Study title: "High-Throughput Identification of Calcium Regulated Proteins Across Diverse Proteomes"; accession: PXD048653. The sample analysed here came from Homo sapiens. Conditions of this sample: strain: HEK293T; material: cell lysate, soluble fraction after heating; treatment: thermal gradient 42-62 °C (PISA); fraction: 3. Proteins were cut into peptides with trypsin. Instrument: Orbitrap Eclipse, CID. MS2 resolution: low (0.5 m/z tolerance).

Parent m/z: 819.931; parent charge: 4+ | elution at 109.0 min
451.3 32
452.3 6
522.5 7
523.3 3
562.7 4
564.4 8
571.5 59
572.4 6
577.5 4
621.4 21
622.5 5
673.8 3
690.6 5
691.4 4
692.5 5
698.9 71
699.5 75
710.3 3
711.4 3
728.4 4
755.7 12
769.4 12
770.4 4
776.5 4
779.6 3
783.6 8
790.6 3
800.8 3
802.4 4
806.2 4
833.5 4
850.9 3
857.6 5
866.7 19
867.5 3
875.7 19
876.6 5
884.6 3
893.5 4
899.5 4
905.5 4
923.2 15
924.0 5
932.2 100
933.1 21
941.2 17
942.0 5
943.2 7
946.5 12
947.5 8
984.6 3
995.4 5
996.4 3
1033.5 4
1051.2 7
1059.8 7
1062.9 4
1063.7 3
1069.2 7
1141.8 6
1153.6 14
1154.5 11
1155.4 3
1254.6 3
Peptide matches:
1. [TMTpro]-WDYPEGTPNGGSTTLPSAPPPASAGLK[TMTpro] (99%)
PTMs: a TMTpro tag on the N-terminus and a TMTpro tag on K27; Calculated mass: 3275.6960 Da; Matched intensity: 57%; Bond coverage: 12 of 26; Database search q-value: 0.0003; Protein match: Negative regulator of P-body association (NBDY, A0A0U1RRE5); Species: Homo sapiens
Fragment ions: y1 = 451.3, y2 = 564.4, y3 = 621.4, y4 = 692.5, y5 = 779.6, y9²⁺ = 571.5, y12²⁺ = 698.9, y13²⁺ = 755.7, y14²⁺ = 806.2, b3 = 769.4, b5 = 995.4, b7 = 1153.6, b15²⁺ = 941.2, b14-H2O²⁺ = 875.7, b15-H2O²⁺ = 932.2, y1 M+1 = 452.3, y3 M+1 = 622.5, b3 M+1 = 770.4, b5 M+1 = 996.4, b7 M+1 = 1154.5